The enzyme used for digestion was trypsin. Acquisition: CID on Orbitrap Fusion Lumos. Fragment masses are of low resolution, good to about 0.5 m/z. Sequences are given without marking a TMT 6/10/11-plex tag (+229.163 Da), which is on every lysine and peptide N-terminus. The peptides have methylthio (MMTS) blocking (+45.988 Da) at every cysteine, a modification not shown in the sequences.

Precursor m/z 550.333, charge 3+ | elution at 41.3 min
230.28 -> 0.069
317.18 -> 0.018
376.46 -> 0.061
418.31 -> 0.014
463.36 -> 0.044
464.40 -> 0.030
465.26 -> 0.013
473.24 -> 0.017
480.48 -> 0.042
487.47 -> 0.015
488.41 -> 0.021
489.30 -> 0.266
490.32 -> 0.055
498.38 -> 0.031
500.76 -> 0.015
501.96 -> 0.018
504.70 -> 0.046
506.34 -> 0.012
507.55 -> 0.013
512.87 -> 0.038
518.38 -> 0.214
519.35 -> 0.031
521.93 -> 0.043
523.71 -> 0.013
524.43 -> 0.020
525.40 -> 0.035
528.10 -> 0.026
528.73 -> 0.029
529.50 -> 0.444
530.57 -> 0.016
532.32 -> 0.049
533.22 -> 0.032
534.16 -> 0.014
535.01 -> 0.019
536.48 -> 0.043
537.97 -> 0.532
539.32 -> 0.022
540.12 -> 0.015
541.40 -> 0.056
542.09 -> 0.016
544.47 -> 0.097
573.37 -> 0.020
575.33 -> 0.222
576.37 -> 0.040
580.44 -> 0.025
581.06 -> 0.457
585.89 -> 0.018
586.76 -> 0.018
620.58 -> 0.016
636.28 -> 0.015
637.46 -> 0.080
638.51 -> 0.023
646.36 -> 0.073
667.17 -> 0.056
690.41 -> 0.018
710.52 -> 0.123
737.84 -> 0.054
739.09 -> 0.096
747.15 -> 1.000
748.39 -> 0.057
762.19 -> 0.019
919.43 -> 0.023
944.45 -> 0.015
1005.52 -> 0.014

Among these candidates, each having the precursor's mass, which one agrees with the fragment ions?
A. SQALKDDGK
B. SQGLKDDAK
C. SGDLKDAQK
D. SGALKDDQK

Final answer: C, SGDLKDAQK.

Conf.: 99%
Peak assignments: 376.46 -> y1 +K | 575.33 -> y3 +AQ | 581.06 -> y6^2 +LKD | 667.17 -> y8^2 +GD | 489.30 -> b3 +SGD | 480.48 -> b5^2 +LK | 537.97 -> b6^2 +D | 573.37 -> b7^2 +A | 637.46 -> b8^2 +Q | 544.47 -> precursor-18^3 | 490.32 -> b3 iso1 | 576.37 -> y3 iso1